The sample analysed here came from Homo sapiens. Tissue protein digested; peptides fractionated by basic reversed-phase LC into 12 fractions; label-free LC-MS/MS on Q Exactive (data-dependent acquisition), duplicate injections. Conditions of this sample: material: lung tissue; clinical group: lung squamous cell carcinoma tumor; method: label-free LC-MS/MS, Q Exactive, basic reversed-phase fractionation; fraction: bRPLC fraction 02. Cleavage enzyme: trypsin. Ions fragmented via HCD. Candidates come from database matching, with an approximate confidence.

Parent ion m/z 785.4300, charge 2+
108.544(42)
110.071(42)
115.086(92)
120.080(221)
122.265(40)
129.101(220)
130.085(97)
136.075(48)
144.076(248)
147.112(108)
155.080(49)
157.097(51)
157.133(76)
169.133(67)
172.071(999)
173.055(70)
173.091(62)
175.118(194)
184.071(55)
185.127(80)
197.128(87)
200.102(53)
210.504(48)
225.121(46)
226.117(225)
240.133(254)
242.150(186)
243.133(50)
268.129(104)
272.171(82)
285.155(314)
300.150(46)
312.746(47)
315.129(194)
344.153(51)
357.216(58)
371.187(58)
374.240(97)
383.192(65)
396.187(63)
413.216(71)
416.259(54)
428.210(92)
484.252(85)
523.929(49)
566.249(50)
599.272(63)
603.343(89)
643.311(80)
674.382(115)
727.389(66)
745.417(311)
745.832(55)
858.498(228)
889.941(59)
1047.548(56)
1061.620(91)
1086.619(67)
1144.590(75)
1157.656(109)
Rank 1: [Carbamyl]-QLQADILAATQNLK
Conf.: 0.99
Not ruled out: n/a
Modified residues: carbamylation on the N-terminus
Calculated monoisotopic mass: 1568.8522 Da
Precursor mass error: -4.3 ppm
Cleavages seen: 11 of 13
Protein: Transmembrane protein 119 (TMEM119, Q4V9L6)
Residues: 171-184
Order not shown by the fragments: T10-Q11, N12-L13
Peak annotations:
108.544(42) n/a
110.071(42) n/a
115.086(92) n/a
120.080(221) n/a
122.265(40) n/a
129.101(220) y1-H2O
130.085(97) y1-NH3
136.075(48) n/a
144.076(248) a1
147.112(108) y1
155.080(49) internal-AT-H2O
157.097(51) n/a
157.133(76) internal-LA-CO
169.133(67) n/a
172.071(999) b1
173.055(70) n/a
173.091(62) internal-AT
175.118(194) n/a
184.071(55) n/a
185.127(80) internal-LA
197.128(87) n/a
200.102(53) internal-QA
210.504(48) n/a
225.121(46) n/a
226.117(225) n/a
240.133(254) n/a
242.150(186) internal-LQ
243.133(50) n/a
268.129(104) b2-NH3
272.171(82) n/a
285.155(314) b2
300.150(46) n/a
312.746(47) n/a
315.129(194) internal-QAD
344.153(51) internal-TQN
357.216(58) y3-NH3
371.187(58) n/a
374.240(97) y3
383.192(65) n/a
396.187(63) b3-NH3
413.216(71) b3
416.259(54) n/a
428.210(92) internal-LQAD
484.252(85) b4
523.929(49) n/a
566.249(50) n/a
599.272(63) b5
603.343(89) y5
643.311(80) n/a
674.382(115) y6
727.389(66) n/a
745.417(311) y7
745.832(55) n/a
858.498(228) y8
889.941(59) n/a
1047.548(56) n/a
1061.620(91) n/a
1086.619(67) y10
1144.590(75) n/a
1157.656(109) y11